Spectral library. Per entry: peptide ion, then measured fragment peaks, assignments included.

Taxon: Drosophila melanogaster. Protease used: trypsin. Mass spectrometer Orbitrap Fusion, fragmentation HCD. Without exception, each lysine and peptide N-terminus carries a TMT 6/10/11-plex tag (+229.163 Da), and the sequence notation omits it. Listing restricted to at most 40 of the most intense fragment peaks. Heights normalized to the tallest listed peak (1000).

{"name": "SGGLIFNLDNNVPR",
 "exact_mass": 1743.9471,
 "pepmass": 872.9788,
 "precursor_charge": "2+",
 "peaks": [
  {"mz": 120.081, "intensity": 77, "ion": "F immonium"},
  {"mz": 175.119, "intensity": 152, "ion": "y1"},
  {"mz": 186.153, "intensity": 68},
  {"mz": 188.159, "intensity": 98},
  {"mz": 229.093, "intensity": 77, "ion": "internal-NN"},
  {"mz": 230.170, "intensity": 1000, "ion": "tag ion"},
  {"mz": 248.180, "intensity": 267},
  {"mz": 255.145, "intensity": 276, "ion": "y2-NH3"},
  {"mz": 262.118, "intensity": 83, "ion": "internal-FN"},
  {"mz": 272.171, "intensity": 261, "ion": "y2"},
  {"mz": 289.207, "intensity": 83, "ion": "a1"},
  {"mz": 315.258, "intensity": 96},
  {"mz": 317.201, "intensity": 156, "ion": "b1"},
  {"mz": 335.191, "intensity": 73},
  {"mz": 343.253, "intensity": 103},
  {"mz": 374.223, "intensity": 78, "ion": "b2"},
  {"mz": 376.275, "intensity": 231},
  {"mz": 431.244, "intensity": 247, "ion": "b3"},
  {"mz": 452.246, "intensity": 66},
  {"mz": 473.255, "intensity": 336},
  {"mz": 516.333, "intensity": 233, "ion": "a4"},
  {"mz": 544.328, "intensity": 509, "ion": "b4"},
  {"mz": 572.323, "intensity": 459},
  {"mz": 582.298, "intensity": 75, "ion": "y5-NH3"},
  {"mz": 599.325, "intensity": 715, "ion": "y5"},
  {"mz": 629.417, "intensity": 92, "ion": "a5"},
  {"mz": 657.412, "intensity": 465, "ion": "b5"},
  {"mz": 804.480, "intensity": 186, "ion": "b6"},
  {"mz": 864.966, "intensity": 92},
  {"mz": 918.523, "intensity": 229, "ion": "b7"},
  {"mz": 941.478, "intensity": 67, "ion": "y8"},
  {"mz": 1088.546, "intensity": 139, "ion": "y9"},
  {"mz": 1089.549, "intensity": 146, "ion": "y9 iso1"},
  {"mz": 1146.633, "intensity": 135, "ion": "b9"},
  {"mz": 1201.630, "intensity": 83, "ion": "y10"},
  {"mz": 1428.756, "intensity": 71, "ion": "y13"},
  {"mz": 1429.756, "intensity": 71, "ion": "y13 iso1"},
  {"mz": 1516.790, "intensity": 94},
  {"mz": 1587.826, "intensity": 198},
  {"mz": 1588.825, "intensity": 219}
]}
Certainty: near certain, 99%